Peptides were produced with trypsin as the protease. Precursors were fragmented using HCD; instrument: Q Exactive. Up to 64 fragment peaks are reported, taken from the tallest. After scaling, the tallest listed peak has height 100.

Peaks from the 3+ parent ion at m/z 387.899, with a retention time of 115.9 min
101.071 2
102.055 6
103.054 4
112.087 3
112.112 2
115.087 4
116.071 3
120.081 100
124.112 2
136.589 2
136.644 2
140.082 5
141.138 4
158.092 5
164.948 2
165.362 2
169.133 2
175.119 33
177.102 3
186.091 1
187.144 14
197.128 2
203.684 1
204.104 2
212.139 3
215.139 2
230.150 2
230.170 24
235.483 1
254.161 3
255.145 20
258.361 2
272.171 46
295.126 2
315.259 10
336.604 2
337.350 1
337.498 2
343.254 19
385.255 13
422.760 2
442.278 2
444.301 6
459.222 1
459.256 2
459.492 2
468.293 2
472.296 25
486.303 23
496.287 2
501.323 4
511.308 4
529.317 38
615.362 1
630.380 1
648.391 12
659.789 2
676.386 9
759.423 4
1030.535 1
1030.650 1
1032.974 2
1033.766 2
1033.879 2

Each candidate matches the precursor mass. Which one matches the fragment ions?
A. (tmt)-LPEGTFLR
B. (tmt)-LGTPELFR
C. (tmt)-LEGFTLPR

Answer: C
Count the b and y ions that match: 2 for A, 3 for B and 9 for C.

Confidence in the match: 0.99
Ion assignments: imm F at 120.081, y2 at 272.171, b3 at 529.317, y1 at 175.119, b2 at 472.296, tag ion at 230.170, y4 at 486.303, y2-NH3 at 255.145, b1 at 343.254, int TL-CO at 187.144, y3 at 385.255, a4 at 648.391, a1 at 315.259, b4 at 676.386, a2 at 444.301, imm E at 102.055, y1-NH3 at 158.092, b3-H2O at 511.308, b5-H2O at 759.423, a3 at 501.323, imm R-NH3 at 112.087, y2-H2O at 254.161, y2 2+ at 136.589, int TL-H2O at 197.128, int TL at 215.139, int FTLP at 459.256, y4-H2O at 468.293, y5-H2O at 615.362